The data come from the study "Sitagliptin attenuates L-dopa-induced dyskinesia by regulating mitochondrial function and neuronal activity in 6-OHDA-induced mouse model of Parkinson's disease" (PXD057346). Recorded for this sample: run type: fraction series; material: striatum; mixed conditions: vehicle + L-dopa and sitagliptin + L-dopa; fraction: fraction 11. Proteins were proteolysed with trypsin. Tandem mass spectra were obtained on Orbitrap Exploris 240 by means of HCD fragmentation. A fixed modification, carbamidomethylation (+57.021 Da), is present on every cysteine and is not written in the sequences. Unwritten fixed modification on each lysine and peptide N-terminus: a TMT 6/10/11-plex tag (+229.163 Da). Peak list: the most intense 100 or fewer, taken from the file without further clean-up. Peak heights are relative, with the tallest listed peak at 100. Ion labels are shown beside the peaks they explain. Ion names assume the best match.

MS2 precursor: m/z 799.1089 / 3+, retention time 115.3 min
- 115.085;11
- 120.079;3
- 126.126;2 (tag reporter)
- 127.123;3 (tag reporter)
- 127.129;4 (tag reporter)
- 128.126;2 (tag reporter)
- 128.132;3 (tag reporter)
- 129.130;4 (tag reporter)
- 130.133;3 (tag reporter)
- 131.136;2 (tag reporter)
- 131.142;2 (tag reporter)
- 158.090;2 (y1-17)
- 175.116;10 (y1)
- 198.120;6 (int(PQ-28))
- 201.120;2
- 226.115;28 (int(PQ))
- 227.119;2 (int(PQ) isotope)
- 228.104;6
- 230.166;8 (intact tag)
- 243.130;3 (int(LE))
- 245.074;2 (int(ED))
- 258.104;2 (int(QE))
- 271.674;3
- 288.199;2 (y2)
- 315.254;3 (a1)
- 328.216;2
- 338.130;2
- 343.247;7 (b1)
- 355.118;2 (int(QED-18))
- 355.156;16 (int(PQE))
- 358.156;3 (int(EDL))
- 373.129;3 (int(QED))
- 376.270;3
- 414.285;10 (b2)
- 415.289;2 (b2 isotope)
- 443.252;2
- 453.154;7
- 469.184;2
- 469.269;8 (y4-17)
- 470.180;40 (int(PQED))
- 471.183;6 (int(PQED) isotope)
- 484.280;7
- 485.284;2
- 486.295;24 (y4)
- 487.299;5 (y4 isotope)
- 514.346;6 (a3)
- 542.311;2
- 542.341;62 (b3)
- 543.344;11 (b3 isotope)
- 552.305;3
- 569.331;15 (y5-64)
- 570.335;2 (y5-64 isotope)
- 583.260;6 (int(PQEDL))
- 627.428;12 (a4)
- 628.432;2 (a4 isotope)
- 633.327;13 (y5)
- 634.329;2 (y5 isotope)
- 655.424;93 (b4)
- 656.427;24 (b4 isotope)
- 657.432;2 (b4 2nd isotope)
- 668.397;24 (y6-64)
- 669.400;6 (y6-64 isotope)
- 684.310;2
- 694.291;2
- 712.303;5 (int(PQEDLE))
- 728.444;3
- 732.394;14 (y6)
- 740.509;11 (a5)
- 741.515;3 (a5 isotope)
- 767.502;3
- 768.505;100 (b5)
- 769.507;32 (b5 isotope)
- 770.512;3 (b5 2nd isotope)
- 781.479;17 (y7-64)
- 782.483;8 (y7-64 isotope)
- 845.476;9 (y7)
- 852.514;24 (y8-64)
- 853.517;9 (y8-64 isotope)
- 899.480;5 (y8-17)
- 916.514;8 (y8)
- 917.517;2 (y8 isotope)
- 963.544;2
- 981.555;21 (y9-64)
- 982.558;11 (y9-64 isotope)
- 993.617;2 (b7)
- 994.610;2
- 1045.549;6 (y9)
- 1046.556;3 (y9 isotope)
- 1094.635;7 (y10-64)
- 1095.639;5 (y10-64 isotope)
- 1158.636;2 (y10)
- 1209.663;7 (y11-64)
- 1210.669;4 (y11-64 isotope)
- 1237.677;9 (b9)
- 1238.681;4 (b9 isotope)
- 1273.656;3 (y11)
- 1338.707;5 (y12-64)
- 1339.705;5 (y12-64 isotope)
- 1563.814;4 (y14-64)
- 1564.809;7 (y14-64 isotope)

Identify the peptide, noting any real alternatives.
  IAQLLPQEDLEALVM(+15.99)PTLR - very strong, 99%

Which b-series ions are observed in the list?
b1, b2, b3, b4, b5, b7 and b9.

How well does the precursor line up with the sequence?
Theoretical m/z 799.1205; mass error -14.5 ppm.

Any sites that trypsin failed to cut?
Missed cleavages: none.